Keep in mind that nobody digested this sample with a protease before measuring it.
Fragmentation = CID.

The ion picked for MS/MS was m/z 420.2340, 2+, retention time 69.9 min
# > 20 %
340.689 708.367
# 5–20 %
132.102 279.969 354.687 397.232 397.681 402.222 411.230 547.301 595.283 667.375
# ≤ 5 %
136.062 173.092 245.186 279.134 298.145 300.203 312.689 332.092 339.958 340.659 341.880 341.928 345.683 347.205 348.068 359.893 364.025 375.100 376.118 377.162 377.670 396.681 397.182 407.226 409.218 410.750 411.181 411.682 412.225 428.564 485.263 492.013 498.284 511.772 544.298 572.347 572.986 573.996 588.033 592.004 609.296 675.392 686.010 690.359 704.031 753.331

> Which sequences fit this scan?
TAVHDAIL
Assignment confidence: 90%
Close rivals: none

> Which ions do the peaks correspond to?
132.10 [y1] | 245.19 [y2] | 667.38 [y6] | 173.09 [b2] | 409.22 [b4] | 595.28 [b6] | 298.15 [b6++] | 708.37 [b7] | 354.69 [b7++] | 690.36 [b7-H2O] | 345.68 [b7-H2O++] | 411.23 [prec-H2O++]